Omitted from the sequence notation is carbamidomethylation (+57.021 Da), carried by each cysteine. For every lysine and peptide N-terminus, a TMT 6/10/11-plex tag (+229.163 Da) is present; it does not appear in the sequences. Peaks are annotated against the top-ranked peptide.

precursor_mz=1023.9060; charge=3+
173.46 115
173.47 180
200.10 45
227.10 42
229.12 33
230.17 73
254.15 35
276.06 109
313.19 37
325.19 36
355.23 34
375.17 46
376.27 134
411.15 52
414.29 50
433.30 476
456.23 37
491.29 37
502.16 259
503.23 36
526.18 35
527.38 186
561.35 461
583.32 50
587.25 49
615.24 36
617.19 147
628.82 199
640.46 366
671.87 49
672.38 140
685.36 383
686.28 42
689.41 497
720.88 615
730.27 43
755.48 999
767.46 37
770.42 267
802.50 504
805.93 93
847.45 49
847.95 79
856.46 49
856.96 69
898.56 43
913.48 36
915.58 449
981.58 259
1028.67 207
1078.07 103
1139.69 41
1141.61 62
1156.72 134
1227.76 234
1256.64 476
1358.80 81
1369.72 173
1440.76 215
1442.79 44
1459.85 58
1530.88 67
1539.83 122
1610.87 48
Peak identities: 376.27 -> y1 +K | 433.30 -> y2 +G | 561.35 -> y3 +Q | 689.41 -> y4 +Q | 802.50 -> y5 +L | 915.58 -> y6 +L | 1028.67 -> y7 +L | 1156.72 -> y8 +Q | 1227.76 -> y9 +A | 1358.80 -> y10 +M | 1459.85 -> y11 +T | 1530.88 -> y12 +A | 414.29 -> b2 +AL | 527.38 -> b3 +I | 640.46 -> b4 +I | 755.48 -> b5 +D | 981.58 -> b7 +PE | 1141.61 -> b8 +C | 1256.64 -> b9 +D | 1369.72 -> b10 +I | 1440.76 -> b11 +A | 1539.83 -> b12 +V | 1610.87 -> b13 +A | 672.38 -> y4-NH3 | 898.56 -> y6-NH3 | 1139.69 -> y8-NH3 | 200.10 -> int. AQ | 227.10 -> int. PE | 229.12 -> int. ID | 276.06 -> int. CD | 313.19 -> int. AQL | 355.23 -> int. QLL | 375.17 -> int. ATMA | 502.16 -> int. DPEC | 615.24 -> int. PECDI | 686.28 -> int. PECDIA | 230.17 -> intact tag
Rank 1: ALIIDPECDIAVATMAQLLLQQGK (high)
Chemical formula: C130[13C]8H235N31[15N]2O40S2; Monoisotopic mass: 3068.7020 Da; Precursor mass error: -1.9 ppm; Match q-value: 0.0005; Protein: Mitochondrial import receptor subunit-like protein (CTHT_0062880, G0SE88); Position in protein: 538-561; Protein's organism: Chaetomium thermophilum; Neutral mass: 3068.696 Da

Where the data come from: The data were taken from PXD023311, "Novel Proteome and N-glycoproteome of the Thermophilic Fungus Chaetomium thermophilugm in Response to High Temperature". The sample material stems from Thermochaetoides thermophila. Experimental condition: strain: CGMCC 3.17990; material: mycelium; medium: CCM medium; time: 3 days growth; temperature: 30, 50 and 55 °C mixed in one TMT set; fraction: 16. Proteolytic enzyme: trypsin. Which instrument and fragmentation? Q Exactive Plus and HCD.